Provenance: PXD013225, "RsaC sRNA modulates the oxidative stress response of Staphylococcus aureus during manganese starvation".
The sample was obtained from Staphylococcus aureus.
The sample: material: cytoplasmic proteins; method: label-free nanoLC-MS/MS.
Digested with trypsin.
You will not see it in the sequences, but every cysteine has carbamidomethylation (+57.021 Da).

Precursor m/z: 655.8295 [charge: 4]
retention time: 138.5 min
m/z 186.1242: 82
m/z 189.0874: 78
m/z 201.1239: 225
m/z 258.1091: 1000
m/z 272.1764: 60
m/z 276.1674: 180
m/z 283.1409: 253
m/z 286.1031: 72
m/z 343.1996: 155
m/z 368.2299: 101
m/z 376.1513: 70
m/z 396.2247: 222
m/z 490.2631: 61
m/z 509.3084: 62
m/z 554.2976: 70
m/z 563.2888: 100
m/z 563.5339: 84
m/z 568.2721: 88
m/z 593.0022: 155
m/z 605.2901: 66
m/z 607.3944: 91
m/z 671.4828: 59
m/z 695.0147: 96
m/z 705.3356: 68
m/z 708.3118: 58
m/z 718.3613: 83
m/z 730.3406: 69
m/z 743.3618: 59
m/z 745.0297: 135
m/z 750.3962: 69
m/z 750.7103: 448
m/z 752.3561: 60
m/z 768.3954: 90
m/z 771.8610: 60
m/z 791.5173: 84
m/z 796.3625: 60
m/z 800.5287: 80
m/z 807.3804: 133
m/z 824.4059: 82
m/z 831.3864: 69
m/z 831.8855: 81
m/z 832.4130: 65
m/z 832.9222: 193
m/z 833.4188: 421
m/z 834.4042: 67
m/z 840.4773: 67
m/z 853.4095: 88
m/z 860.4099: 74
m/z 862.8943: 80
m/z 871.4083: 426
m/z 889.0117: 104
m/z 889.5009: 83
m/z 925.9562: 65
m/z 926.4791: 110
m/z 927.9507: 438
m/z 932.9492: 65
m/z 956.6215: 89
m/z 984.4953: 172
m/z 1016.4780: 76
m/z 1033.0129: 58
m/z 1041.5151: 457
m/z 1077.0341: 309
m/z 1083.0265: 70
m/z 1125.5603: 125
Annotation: 258.1091 [b3] | 1041.5151 [y17 2+] | 750.7103 [y19 3+] | 927.9507 [y15 2+] | 871.4083 [y14 2+] | 1077.0341 [y18 2+] | 283.1409 [int PAN] | 396.2247 [int LPAN] | 984.4953 [y16 2+] | 807.3804 [y13 2+] | 1125.5603 [y19 2+] | 568.2721 [y4] | 718.3613 [y18 3+] | 862.8943 [y14-NH3 2+] | 705.3356 [y5] | 509.3084 [int PANLI] | 771.8610 [y12 2+]
Top hit: AADLPANLIQAQRDYFGAHTYER, secure
Modifications: none
Monoisotopic mass: 2619.2830 Da
Precursor mass error: +2.2 ppm
Backbone bonds with an ion: 11 of 22
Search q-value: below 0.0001
Protein: 6-phosphogluconate dehydrogenase, decarboxylating (gnd, Q931R3)
Location: 432-454
Protein's organism: Staphylococcus aureus